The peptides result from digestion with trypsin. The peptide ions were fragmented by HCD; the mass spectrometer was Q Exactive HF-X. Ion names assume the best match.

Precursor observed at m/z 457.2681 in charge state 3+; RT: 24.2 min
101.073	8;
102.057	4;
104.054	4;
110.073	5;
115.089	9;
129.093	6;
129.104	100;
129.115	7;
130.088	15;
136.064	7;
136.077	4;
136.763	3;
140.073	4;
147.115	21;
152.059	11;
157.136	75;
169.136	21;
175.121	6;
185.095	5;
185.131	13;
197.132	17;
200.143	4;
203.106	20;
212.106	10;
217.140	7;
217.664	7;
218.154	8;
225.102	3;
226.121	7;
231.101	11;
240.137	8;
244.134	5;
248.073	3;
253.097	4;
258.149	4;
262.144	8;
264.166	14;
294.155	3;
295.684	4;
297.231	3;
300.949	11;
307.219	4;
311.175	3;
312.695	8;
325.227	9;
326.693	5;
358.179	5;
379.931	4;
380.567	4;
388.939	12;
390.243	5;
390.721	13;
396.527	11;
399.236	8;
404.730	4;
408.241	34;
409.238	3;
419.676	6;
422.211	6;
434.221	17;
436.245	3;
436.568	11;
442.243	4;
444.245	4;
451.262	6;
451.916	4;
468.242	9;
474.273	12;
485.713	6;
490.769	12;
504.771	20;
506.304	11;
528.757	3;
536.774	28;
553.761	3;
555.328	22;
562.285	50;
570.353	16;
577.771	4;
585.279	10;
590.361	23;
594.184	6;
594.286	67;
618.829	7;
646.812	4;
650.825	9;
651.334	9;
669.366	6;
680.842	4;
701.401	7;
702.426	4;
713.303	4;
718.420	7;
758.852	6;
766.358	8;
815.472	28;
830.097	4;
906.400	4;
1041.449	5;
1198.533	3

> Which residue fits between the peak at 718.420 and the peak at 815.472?
For a gap of 97.052, the match is proline (P), with residue mass 97.053.

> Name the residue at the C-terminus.
It is lysine (K).

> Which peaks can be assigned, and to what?
101.073 (Imm-Q), 102.057 (Imm-E), 129.104 (y1-H2O), 130.088 (y1-NH3), 147.115 (y1), 203.106 (a2), 231.101 (b2), 244.134 (y2-H2O), 262.144 (y2), 295.684 (y5++), 325.227 (internal KPV), 326.693 (b6++), 390.243 (y3), 390.721 (b7++), 399.236 (y7-H2O++), 408.241 (y7++), 451.262 (prec-H2O+++), 506.304 (y9++), 555.328 (b5), 570.353 (y10++), 590.361 (y5), 669.366 (internal PQSLKD), 701.401 (y6-NH3), 718.420 (y6), 815.472 (y7)

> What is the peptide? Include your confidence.
TEKPVPQSLKDK - 99%

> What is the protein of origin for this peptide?
CTP synthase (pyrG, A0AAW8REQ4, Carnobacterium divergens), residues 213 to 224.

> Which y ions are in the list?
y1, y2, y3, y5, y6, y7, y9 and y10.

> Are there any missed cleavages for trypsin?
Total missed: 1 (after K10).

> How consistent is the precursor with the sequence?
The calculated value is m/z 457.2610, and the resulting error is +15.4 ppm.